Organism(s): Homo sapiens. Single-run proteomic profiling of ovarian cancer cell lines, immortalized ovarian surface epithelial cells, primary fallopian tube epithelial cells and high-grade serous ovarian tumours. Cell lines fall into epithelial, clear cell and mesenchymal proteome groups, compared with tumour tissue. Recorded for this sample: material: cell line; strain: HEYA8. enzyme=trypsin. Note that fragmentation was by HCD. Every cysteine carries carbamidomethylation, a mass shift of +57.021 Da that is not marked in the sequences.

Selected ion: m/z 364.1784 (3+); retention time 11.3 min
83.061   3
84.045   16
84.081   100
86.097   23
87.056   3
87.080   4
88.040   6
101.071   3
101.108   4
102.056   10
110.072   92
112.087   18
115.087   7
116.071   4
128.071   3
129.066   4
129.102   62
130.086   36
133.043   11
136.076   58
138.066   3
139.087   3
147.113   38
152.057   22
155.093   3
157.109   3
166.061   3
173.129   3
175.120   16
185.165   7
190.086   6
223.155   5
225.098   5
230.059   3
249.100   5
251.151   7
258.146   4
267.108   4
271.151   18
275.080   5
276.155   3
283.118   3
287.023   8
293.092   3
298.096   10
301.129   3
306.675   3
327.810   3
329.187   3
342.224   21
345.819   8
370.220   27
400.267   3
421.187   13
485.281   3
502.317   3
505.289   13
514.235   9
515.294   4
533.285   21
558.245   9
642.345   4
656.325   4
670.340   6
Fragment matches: 147.11: y1, 421.19: y3, 558.25: y4, 271.15: b2, 370.22: b3, 533.29: b4, 670.34: b5, 129.10: y1-H2O, 130.09: y1-NH3, 342.22: a3, 505.29: a4, 642.35: a5, 275.08: internal CN, 298.10: internal HC, 301.13: internal YH, 84.08: imm K-NH3, 87.06: imm N, 101.11: imm K, 110.07: imm H, 112.09: imm R-NH3, 133.04: imm C(cam), 136.08: imm Y
Possible sequences:
* RNVYHCNK (prob. 95%)
PTMs: only the fixed ones; Molecular formula: C45H71N17O13S; Precursor mass error: -0.4 ppm; Explained intensity: 70%; Cleavages seen: 5 of 7; Source protein: Pogo transposable element with ZNF domain (POGZ, Q7Z3K3); Protein positions: 644-651; Residues whose order the peaks leave open: R1-N2, C6-N7